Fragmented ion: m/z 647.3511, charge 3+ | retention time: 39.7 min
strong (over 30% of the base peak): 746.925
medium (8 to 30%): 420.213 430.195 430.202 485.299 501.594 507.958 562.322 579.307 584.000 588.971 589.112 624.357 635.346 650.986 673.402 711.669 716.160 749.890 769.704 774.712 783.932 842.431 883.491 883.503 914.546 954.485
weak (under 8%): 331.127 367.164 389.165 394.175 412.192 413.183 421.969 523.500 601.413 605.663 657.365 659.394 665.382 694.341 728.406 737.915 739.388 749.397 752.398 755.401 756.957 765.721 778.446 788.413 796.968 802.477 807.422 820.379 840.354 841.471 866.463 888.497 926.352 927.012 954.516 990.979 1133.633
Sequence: SSSSVPTVKLFIDGKFVE
Confidence: 0.90
Close rivals: none
Theoretical neutral mass: 1939.0302 Da
Explained intensity: 32%
Cleavages seen: 7 of 17
Interpreted peaks: 579.307 is y5+, 694.341 is y6+, 807.422 is y7+, 954.485 is y8+, 746.925 is y13++, 883.491 is y16++, 927.012 is y17++, 1133.633 is b11+, 737.915 is y13-H2O++, 331.127 is b4-H2O+, 430.195 is b5-H2O+, 888.497 is b17-NH3++

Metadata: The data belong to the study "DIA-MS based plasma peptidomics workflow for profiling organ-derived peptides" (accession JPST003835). The sample was obtained from Mus musculus. Sample conditions: material: liver; extract: endogenous peptide extract. No digest: the peptides were measured without adding a protease. Instrument = timsTOF HT.